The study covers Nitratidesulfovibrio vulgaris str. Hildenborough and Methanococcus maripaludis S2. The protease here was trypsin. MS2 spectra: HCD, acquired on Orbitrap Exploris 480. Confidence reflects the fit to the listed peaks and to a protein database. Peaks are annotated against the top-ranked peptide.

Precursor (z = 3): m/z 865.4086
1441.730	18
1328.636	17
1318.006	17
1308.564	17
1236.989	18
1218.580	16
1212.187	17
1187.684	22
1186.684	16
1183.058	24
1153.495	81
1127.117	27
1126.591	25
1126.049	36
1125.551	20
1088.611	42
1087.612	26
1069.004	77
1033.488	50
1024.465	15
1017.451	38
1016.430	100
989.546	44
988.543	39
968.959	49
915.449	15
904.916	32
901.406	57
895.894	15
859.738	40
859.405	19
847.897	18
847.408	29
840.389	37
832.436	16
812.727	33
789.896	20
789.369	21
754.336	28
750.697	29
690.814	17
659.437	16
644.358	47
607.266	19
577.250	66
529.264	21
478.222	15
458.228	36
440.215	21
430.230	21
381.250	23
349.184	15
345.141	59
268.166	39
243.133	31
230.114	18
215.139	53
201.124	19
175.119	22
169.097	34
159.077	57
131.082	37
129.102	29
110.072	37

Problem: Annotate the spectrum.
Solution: H immonium 110.072 | a2 131.082 | b2 159.077 | y1 175.119 | int LE-CO 215.139 | b3 230.114 | int LE 243.133 | b4 345.141 | y3 349.184 | a5 430.230 | b5-H2O 440.215 | b5 458.228 | y4 478.222 | b6 529.264 | y9(2+) 577.250 | y5 607.266 | y11(2+) 690.814 | y6 754.336 | b15(2+) 789.896 | y14(2+) 840.389 | b16(2+) 847.408 | precursor-H2O(3+) 859.405 | precursor-NH3(3+) 859.738 | y15-H2O(2+) 895.894 | y7 901.406 | y15(2+) 904.916 | b9 915.449 | y16(2+) 968.959 | y8 1016.430 | y17-H2O(2+) 1024.465 | y17(2+) 1033.488 | y18(2+) 1069.004 | y19(2+) 1125.551 | y19(2+) iso1 1126.049 | y9 1153.495 | y20(2+) 1183.058 | y21(2+) 1218.580 | b13 1328.636 | b14 1441.730

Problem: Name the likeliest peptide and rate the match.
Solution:
#1 SAADLAEKEGLENIHDFFEESSR (confidence 99%)

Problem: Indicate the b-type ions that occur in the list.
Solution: b2, b3, b4, b5, b6, b9, b13, b14, b15 and b16.